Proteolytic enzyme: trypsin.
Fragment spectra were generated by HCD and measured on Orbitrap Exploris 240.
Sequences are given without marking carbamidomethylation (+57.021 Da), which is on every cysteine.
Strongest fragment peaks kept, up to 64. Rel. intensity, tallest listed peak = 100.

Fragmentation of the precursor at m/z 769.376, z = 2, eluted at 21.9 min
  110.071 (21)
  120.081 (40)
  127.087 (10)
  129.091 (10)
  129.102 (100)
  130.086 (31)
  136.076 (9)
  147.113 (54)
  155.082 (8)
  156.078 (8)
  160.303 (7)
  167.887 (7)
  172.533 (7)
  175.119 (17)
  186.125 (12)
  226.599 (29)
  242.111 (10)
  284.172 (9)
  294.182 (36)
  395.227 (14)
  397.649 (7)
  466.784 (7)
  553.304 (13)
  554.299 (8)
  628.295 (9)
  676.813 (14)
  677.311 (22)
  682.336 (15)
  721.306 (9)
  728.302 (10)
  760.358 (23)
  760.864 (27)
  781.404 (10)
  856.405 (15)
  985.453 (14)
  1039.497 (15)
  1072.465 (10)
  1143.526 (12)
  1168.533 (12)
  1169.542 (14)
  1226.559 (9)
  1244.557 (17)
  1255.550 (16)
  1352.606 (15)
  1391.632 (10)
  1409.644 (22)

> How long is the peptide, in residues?
14 residues in total.

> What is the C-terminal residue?
That is lysine (K).

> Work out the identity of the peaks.
147.113 y1 +K, 294.182 y2 +F, 395.227 y3 +T, 553.304 y5 +SA, 682.336 y6 +E, 781.404 y7 +V, 1039.497 y9 +EE, 1168.533 y10 +E, 1255.550 y11 +S, 1352.606 y12 +P, 676.813 y12^2, 1409.644 y13 +G, 186.125 b2 +KG, 628.295 b6, 856.405 b8 +EV, 985.453 b9 +E, 1072.465 b10 +S, 1143.526 b11 +A, 1244.557 b12 +T, 1391.632 b13 +F, 129.102 y1-H2O, 130.086 y1-NH3, 1226.559 b12-H2O, 760.358 precursor-H2O^2, 760.864 precursor-NH3^2, 127.087 internal-GP-CO, 155.082 internal-GP, 242.111 internal-GPS, 120.081 F immonium, 677.311 y12^2 isotope, 1169.542 y10 isotope

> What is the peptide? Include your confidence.
KGPSEEEVESATFK - near certain, 99%